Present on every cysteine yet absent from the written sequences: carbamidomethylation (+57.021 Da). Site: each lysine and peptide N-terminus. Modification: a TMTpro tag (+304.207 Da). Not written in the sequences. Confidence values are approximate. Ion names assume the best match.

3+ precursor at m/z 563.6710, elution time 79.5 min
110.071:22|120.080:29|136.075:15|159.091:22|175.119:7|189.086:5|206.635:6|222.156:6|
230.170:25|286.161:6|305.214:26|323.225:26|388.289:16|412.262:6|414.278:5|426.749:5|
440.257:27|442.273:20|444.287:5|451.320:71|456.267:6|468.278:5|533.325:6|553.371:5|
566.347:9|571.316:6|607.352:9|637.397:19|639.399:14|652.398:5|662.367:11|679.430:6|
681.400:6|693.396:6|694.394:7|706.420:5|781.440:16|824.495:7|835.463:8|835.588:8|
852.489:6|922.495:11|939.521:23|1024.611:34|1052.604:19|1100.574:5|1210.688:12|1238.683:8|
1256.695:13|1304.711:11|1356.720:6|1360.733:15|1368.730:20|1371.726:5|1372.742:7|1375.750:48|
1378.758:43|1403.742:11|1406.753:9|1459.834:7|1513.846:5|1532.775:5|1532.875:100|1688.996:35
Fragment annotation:
451.320  y1 +K
637.397  y2 +W
852.489  b4
426.749  b4²⁺
939.521  b5 +S
1052.604  b6 +L
1238.683  b7 +W
1210.688  y7-H2O
607.352  b2-NH3
706.420  b3-NH3
835.463  b4-NH3
922.495  b5-NH3
824.495  a4
1024.611  a6
1688.996  p
136.075  Y immonium
159.091  W immonium
305.214  tag ion
ID: RYVESLWK
Match confidence: confident, 99%
Monoisotopic mass: 1687.9907 Da | Mass error: +0.3 ppm | Backbone bonds with an ion: 4 of 7 | Protein match: Cytosolic phospholipase A2 (Pla2g4a, P47713) | Organism: Mus musculus | Neutral mass: 1687.991 Da | Order taken from the database: R1-E4

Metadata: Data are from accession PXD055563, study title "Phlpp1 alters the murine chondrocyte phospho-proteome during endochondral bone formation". This sample is of Mus musculus origin. Recorded for this sample: material: chondrocytes; extract: total protein (unenriched); fraction: 05. The proteins were cleaved with trypsin. Tandem mass spectra were obtained on Orbitrap Fusion Lumos.